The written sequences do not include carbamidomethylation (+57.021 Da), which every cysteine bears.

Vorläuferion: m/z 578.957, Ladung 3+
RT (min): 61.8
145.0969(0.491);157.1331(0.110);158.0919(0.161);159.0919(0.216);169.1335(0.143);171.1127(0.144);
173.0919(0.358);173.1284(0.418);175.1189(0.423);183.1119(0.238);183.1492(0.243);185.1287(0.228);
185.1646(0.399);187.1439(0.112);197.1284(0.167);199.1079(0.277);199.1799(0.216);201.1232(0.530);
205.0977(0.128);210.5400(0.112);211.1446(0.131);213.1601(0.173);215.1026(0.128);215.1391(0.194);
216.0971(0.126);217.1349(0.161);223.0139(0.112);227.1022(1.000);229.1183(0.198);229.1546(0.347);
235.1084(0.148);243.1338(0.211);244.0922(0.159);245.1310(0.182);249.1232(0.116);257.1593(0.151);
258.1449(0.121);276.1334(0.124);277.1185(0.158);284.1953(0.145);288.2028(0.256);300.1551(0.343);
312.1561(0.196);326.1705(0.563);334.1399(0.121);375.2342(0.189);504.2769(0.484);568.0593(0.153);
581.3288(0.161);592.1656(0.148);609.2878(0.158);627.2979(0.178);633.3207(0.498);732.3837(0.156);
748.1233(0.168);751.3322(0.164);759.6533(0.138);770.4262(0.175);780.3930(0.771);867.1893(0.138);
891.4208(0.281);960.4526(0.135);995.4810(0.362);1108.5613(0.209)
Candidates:
  TAEPEVLSQFEETVR (99%)
Mods: none; Calculated monoisotopic mass: 1733.8472 Da; Matched intensity: 34%; Bond coverage: 8 of 14; Protein match: Ubiquitin homeostasis protein lub1 (MMYC01_204511, A0A175W6J4); Organism: Madurella mycetomatis
Fragment assignments: 145.10 (a2+), 158.09 (y1-NH3+), 173.09 (b2+), 175.12 (y1+), 257.16 (y2-NH3+), 326.17 (int. PEV), 375.23 (y3+), 504.28 (y4+), 609.29 (b6-H2O+), 627.30 (b6+), 633.32 (y5+), 780.39 (y6+), 891.42 (y7-NH3+), 995.48 (y8+), 1108.56 (y9+)

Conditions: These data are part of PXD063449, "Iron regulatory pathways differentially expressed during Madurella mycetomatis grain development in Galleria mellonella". The sample comes from Madurella mycetomatis. The sample: strain: MM55; material: mycelia; treatment: iron limitation; time: 7 days; medium: iron-deplete yeast nitrogen base with glucose and glutamine, pH 6.5; extract: SDS lysate, FASP tryptic digest. The proteins had been digested by trypsin. Data were collected with HCD fragmentation on Q Exactive.